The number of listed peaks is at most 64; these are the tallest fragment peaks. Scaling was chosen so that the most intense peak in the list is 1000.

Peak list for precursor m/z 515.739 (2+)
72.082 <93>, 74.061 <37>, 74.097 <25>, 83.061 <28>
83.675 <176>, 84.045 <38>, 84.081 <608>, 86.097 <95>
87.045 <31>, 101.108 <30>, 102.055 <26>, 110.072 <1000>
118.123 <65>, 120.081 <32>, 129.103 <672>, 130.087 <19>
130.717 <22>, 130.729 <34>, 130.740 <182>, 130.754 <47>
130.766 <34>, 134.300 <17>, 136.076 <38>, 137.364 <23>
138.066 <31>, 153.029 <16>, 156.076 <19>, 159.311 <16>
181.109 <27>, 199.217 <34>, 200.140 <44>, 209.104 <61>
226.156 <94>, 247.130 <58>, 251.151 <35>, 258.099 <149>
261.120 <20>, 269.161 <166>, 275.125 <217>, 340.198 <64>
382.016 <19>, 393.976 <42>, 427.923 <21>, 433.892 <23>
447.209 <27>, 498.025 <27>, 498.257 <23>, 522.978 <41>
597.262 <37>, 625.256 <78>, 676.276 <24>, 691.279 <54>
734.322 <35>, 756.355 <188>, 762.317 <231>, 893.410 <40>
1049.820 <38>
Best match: HHAESEAHL
Match confidence: almost certain, 98%
Alternative assignments: none
Chemical formula: C43H63N15O15
Calculated monoisotopic mass: 1029.4628 Da
Bond coverage: 4 of 8
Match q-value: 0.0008
From protein: GA-binding protein alpha chain (GABPA, Q06546)
Location: 129-137
Organism: Homo sapiens
Order taken from the database: A3-E6, H8-L9
Peak annotations:
* 84.05 = imm E-H2O
* 86.10 = imm L/I
* 102.06 = imm E
* 110.07 = imm H
* 247.13 = a2
* 251.15 = y2-H2O
* 269.16 = y2
* 275.13 = b2
* 340.20 = y3
* 447.21 = y8++
* 691.28 = b6
* 734.32 = a7
* 756.36 = y7
* 762.32 = b7
* 893.41 = y8

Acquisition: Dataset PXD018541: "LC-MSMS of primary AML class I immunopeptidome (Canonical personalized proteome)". Material from Homo sapiens was analysed. About 98 million thawed leukemic blasts were snap-frozen. MHC class I peptides were immunopurified and analysed by label-free LC-MS/MS on a Q Exactive HF, mostly in two technical replicates per sample. The sample: material: leukemic blasts; clinical group: acute myeloid leukemia; extract: MHC class I peptides. The analysis was done without digesting the sample with a protease. Run on Q Exactive HF.